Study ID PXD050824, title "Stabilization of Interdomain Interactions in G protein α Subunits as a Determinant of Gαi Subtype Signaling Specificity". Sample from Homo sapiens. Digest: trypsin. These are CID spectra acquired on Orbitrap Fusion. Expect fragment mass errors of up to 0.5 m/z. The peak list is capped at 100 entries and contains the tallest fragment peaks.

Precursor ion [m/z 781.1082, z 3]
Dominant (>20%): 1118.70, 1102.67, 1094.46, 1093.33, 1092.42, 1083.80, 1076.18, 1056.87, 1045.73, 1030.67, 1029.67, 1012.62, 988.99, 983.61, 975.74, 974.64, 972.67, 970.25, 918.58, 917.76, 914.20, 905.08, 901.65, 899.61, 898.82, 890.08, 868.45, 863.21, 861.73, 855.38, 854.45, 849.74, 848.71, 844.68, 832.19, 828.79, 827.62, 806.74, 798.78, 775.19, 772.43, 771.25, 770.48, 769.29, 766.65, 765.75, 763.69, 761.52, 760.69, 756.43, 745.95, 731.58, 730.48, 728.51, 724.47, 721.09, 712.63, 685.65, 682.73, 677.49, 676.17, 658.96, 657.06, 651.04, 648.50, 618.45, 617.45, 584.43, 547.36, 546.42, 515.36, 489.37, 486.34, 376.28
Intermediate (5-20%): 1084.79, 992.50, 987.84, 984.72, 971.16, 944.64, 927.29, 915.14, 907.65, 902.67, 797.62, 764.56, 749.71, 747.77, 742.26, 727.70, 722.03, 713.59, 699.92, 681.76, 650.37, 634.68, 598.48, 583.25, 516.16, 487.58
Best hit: [TMT6plex]-IGDLQAFQGH[Oxidation]GAGNLAGLK[TMT6plex], 70%
Observed mass: 2340.303 Da
What each peak is:
  376.28 y1 +K[TMT6plex]
  489.37 y2 +L
  546.42 y3 +G
  617.45 y4 +A
  730.48 y5 +L
  844.68 y6 +N
  901.65 y7 +G
  972.67 y8 +A
  1029.67 y9 +G
  914.20 y16^2
  756.43 b5
  974.64 b7 +AF
  1102.67 b8 +Q
  657.06 b10^2 +GH[Oxidation]
  685.65 b11^2 +G
  721.09 b12^2 +A
  806.74 b14^2 +GN
  863.21 b15^2 +L
  898.82 b16^2 +A
  927.29 b17^2 +G
  983.61 b18^2 +L
  728.51 a5
  515.36 b3 or y9^2
  775.19 precursor-H2O^3
  547.36 y3 isotope
  618.45 y4 isotope
  902.67 y7 isotope
  1030.67 y9 isotope